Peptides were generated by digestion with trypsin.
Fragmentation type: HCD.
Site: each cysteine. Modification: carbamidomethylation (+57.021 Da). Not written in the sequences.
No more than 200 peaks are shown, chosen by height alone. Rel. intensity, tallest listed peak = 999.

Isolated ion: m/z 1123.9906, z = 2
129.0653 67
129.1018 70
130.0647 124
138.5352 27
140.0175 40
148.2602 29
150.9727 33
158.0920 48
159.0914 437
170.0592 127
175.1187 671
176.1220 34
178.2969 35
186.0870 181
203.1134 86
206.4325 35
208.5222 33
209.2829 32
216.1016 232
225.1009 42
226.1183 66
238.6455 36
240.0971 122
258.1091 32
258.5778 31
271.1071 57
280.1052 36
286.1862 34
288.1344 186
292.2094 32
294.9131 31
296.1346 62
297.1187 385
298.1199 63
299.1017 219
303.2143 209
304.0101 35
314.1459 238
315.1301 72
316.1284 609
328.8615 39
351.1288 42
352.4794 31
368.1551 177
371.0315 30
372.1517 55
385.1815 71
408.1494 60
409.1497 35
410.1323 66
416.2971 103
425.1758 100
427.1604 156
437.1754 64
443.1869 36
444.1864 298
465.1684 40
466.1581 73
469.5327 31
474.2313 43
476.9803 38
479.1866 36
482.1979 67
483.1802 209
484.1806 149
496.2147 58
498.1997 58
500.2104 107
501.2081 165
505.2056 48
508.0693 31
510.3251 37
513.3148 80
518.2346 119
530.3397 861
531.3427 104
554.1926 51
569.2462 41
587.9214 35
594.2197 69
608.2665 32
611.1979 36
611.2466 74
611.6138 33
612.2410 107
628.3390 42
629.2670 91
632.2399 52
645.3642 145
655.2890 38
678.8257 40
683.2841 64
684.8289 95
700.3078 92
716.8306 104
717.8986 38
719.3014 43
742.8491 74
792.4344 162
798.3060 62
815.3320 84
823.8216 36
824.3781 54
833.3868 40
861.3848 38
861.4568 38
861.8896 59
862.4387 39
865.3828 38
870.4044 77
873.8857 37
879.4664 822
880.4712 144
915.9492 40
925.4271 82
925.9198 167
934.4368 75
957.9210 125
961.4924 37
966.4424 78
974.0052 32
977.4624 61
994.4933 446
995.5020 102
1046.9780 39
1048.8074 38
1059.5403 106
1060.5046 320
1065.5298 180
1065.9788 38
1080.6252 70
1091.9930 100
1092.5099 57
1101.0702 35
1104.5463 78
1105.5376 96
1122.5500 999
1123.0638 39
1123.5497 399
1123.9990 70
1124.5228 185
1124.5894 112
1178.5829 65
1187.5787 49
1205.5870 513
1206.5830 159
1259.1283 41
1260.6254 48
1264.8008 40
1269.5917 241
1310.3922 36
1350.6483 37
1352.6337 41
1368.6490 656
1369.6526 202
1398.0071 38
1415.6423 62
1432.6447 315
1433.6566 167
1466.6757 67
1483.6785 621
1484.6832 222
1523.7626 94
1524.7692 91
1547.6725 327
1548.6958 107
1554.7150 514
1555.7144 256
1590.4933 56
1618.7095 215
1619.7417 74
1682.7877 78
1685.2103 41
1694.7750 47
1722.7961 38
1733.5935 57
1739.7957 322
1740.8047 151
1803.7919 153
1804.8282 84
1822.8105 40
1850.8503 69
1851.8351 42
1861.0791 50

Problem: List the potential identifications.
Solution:
  WEQGQADYM(ox)GADSFDNIKR (confidence 0.99)

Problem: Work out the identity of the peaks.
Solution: 530.3397: y4; 879.4664: y7; 175.1187: y1; 1368.6490: y12-CH4SO; 1483.6785: y13-CH4SO; 316.1284: b2; 1554.7150: y14-CH4SO; 1205.5870: y11-CH4SO; 994.4933: y8; 159.0914: imm(W); 297.1187: internal-EQG-H2O; 1547.6725: y13; 1739.7957: y16-CH4SO; 1432.6447: y12; 444.1864: b3; 1555.7144: y14-CH4SO M+1; 1269.5917: y11; 314.1459: internal-QGQ; 1484.6832: y13-CH4SO M+1; 1618.7095: y14; 303.2143: y2; 1369.6526: y12-CH4SO M+1; 288.1344: a2; 186.0870: internal-QG; 1065.5298: y9; 1433.6566: y12 M+1; 501.2081: b4; 792.4344: y6; 1206.5830: y11-CH4SO M+1; 427.1604: b3-NH3; 1803.7919: y16; 1740.8047: y16-CH4SO M+1; 645.3642: y5; 880.4712: y7 M+1; 957.9210: y17-NH3(2+); 240.0971: internal-EQ-H2O; 612.2410: b5-NH3; 716.8306: y12(2+); 531.3427: y4 M+1; 416.2971: y3; 995.5020: y8 M+1; 1091.9930: prec-CH4SO(2+); 684.8289: y12-CH4SO(2+); 700.3078: b6; 629.2670: b5; 815.3320: b7; 513.3148: y4-NH3; 1104.5463: y10-H2O; 315.1301: internal-EQG; 385.1815: internal-QGQA; 129.0653: internal-GA; 298.1199: internal-EQG-H2O M+1; 798.3060: b7-NH3; 977.4624: y8-NH3; 372.1517: internal-GQAD; 158.0920: y1-NH3; 628.3390: y5-NH3; 862.4387: y7-NH3; 861.4568: y7-H2O; 865.3828: y15-NH3(2+); 873.8857: y15(2+); 443.1869: internal-EQGQ; 176.1220: y1 M+1; 286.1862: y2-NH3; 258.1091: internal-EQ

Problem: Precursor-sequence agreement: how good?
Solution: m/z (calc) = 1123.9922; error = -1.4 ppm.

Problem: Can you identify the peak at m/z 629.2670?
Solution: The signal at m/z 629.2670 corresponds to b5, namely the first 5 residues (WEQGQ), charge 1+.

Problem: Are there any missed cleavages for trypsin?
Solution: The sequence shows 1: after K18.

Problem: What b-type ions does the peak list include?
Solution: b2, b3, b4, b5, b6 and b7.